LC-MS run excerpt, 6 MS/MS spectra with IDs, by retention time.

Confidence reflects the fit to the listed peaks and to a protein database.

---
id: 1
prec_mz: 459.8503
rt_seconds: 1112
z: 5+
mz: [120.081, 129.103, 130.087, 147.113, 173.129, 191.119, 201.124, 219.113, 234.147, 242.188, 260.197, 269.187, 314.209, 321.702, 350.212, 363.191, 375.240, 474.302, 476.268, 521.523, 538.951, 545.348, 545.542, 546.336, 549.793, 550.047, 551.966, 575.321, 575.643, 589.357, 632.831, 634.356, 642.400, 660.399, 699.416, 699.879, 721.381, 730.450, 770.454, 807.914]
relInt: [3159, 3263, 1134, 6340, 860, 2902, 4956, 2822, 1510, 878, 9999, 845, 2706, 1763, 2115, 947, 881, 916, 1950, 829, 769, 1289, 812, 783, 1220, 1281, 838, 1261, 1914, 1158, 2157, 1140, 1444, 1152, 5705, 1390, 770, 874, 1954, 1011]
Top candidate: VLRPSQSEMGHVDKAALLESK
Confidence in the match: high, 90%
Next best: none close
Calculated mass: 2294.2053 Da; Backbone bonds with an ion: 9 of 20; Protein: Glutamyl-tRNA(Gln) amidotransferase subunit E (gatE, Q6LXT2)
Fragment ions: 129.103 -> y1-18 | 130.087 -> y1-17 | 147.113 -> y1 | 234.147 -> y2 | 321.702 -> y6-18^2 | 363.191 -> y3 | 476.268 -> y4 | 538.951 -> y15^3 | 589.357 -> y5 | 634.356 -> y12^2 | 660.399 -> y6 | 699.879 -> y13^2 | 807.914 -> y15^2

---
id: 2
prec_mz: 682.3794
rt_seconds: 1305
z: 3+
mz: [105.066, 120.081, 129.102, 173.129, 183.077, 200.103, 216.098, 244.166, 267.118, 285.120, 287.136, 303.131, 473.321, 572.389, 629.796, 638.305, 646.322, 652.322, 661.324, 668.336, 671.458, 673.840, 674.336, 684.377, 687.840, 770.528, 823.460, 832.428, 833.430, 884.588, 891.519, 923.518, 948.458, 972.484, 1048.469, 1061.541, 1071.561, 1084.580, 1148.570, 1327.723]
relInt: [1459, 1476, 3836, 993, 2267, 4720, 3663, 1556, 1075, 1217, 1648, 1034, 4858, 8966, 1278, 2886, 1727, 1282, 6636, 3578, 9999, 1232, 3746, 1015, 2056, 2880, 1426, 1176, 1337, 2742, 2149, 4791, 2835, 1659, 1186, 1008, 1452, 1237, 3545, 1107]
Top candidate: AQSLNM(+15.99)KDSGLNVVVGLRK
Confidence in the match: high, 90%
Next best: none close
Calculated mass: 2044.1099 Da; Backbone bonds with an ion: 8 of 18; Protein: Ketol-acid reductoisomerase (NADP(+)) (ilvC, Q6LZH4)
Fragment ions: 129.102 -> y1-18 | 183.077 -> b2-17 | 200.103 -> b2 | 216.098 -> internal QS | 287.136 -> b3 | 473.321 -> y4 | 572.389 -> y5 | 629.796 -> b12-17^2 | 638.305 -> b12^2 | 671.458 -> y6 | 687.840 -> b13^2 | 770.528 -> y7 | 823.460 -> y15^2 | 891.519 -> y17-64^2 | 923.518 -> y17^2 | 1048.469 -> b10

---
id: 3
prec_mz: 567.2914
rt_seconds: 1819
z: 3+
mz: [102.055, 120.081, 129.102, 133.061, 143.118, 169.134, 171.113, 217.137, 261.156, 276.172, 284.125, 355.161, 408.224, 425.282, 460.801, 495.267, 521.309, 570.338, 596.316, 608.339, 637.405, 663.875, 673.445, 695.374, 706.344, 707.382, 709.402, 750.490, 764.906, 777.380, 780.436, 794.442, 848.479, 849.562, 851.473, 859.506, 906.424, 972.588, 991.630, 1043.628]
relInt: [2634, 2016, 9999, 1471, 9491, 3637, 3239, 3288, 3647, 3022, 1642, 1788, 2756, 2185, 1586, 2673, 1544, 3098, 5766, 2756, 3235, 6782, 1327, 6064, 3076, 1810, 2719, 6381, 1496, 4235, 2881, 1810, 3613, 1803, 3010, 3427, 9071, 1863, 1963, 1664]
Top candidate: KIFSDDAEVSSLFKN
Confidence in the match: very high, 99%
Next best: none close
Calculated mass: 1698.8465 Da; Backbone bonds with an ion: 9 of 14; Protein: N5-carboxyaminoimidazole ribonucleotide mutase (purE, Q6M0I8)
Fragment ions: 102.055 -> immonium E | 120.081 -> immonium F | 133.061 -> y1 | 261.156 -> y2 | 408.224 -> y3 | 521.309 -> y4 | 608.339 -> y5 | 695.374 -> y6 | 706.344 -> b6 | 777.380 -> b7 | 794.442 -> y7 | 906.424 -> b8
Likely co-fragmented peptide: KLNAPLIVAAITGGHPK, charge 3, m/z 567.35; its peaks: 495.267 -> y5 | 596.316 -> y6 | 637.405 -> b6 | 709.402 -> y7 | 750.490 -> b7 | 780.436 -> y8 | 849.562 -> b8 | 851.473 -> y9 | 991.630 -> b10

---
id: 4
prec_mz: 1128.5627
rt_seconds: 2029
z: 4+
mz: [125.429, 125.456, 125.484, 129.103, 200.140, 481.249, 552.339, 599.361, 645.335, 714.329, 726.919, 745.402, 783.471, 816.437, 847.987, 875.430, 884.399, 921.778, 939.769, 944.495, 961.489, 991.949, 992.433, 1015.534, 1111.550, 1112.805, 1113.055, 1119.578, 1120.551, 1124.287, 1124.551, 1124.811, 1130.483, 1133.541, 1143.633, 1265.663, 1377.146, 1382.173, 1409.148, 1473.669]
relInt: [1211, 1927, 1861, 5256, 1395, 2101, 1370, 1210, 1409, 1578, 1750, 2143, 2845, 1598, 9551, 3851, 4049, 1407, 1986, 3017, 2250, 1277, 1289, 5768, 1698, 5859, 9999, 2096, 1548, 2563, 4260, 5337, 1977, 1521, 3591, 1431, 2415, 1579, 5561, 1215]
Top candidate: FGVRDAVAQAKPVLLEPM(+15.99)QSVYINTPQDYMGDGMKEINNR
Confidence in the match: high, 90%
Next best: none close
Calculated mass: 4510.2083 Da; Backbone bonds with an ion: 14 of 39; Protein: Elongation factor 2 (fusA, Q6LXI2)
Fragment ions: 200.140 -> internal AK | 481.249 -> y8^2 | 552.339 -> internal PVLLE | 645.335 -> y5 | 714.329 -> y12^2 | 726.919 -> b14^2 | 745.402 -> b7 | 783.471 -> b15^2 | 816.437 -> b8 | 847.987 -> b16^2 | 884.399 -> y15^2 | 939.769 -> y24^3 | 944.495 -> b9 | 961.489 -> y8 | 991.949 -> y17^2 | 1015.534 -> b10 | 1124.287 -> prec-17^4 | 1133.541 -> y10 | 1143.633 -> b11 | 1377.146 -> y24-64^2 | 1409.148 -> y24^2 | 1473.669 -> y25^2

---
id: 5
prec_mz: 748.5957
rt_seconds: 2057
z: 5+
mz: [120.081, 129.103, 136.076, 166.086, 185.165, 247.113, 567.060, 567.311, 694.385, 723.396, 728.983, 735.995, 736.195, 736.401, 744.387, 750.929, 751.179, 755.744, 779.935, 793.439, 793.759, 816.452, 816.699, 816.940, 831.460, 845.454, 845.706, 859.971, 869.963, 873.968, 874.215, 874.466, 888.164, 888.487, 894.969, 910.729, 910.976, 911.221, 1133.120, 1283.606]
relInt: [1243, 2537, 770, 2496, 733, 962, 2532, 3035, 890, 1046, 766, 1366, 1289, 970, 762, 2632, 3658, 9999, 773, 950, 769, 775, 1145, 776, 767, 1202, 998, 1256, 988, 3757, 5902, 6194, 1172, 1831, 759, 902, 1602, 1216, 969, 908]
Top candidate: VM(+15.99)DDFDPLKGLNLPSYAKPIVLREENDRPQPR
Confidence in the match: high, 90%
Next best: none close
Calculated mass: 3737.9199 Da; Backbone bonds with an ion: 9 of 31; Protein: Aspartate-semialdehyde dehydrogenase (asd, Q6LXG0)
Fragment ions: 120.081 -> immonium F | 136.076 -> immonium Y | 247.113 -> b2 | 694.385 -> y17^3 | 723.396 -> y18^3 | 744.387 -> b20^3 | 755.744 -> y19^3 | 793.439 -> y20^3 | 831.460 -> y21^3 | 859.971 -> y14^2 | 888.164 -> y23^3 | 1133.120 -> y19^2

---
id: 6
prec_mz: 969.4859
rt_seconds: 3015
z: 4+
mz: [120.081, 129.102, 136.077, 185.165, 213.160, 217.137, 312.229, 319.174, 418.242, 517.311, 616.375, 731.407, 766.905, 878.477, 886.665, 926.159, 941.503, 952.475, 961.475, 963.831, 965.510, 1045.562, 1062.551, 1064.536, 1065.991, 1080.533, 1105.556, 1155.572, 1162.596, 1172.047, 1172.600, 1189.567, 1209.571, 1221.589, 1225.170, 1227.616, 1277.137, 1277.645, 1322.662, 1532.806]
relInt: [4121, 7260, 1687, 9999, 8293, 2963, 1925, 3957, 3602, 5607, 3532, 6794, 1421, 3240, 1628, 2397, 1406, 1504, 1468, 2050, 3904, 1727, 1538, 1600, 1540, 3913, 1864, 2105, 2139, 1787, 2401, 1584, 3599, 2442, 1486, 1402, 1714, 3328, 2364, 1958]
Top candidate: VIVTFDADGQHDPEDIFKVSEPILEDSFDVVVGSR
Confidence in the match: high, 90%
Next best: none close
Calculated mass: 3873.8949 Da; Backbone bonds with an ion: 13 of 34; Protein: Glycosyl transferase, family 2 (MMP1170, Q6LY23)
Fragment ions: 120.081 -> immonium F | 185.165 -> a2 | 213.160 -> b2 | 312.229 -> b3 | 319.174 -> y3 | 418.242 -> y4 | 517.311 -> y5 | 616.375 -> y6 | 731.407 -> y7 | 766.905 -> y14^2 | 878.477 -> y8 | 965.510 -> y9 | 1080.533 -> y10 | 1209.571 -> y11 | 1221.589 -> y33^3 | 1277.137 -> b23^2 | 1277.645 -> b23^2 M+1 | 1322.662 -> y12 | 1532.806 -> y14

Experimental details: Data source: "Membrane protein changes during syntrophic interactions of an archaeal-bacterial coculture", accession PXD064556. Species listed for the study: Nitratidesulfovibrio vulgaris str. Hildenborough and Methanococcus maripaludis S2. Recorded for this sample: treatment: monoculture; material: whole cells; medium: CCMA medium, anaerobic, 37 °C; time: stationary phase. The peptides result from digestion with trypsin. The peptide ions were fragmented by HCD; the mass spectrometer was Orbitrap Exploris 480.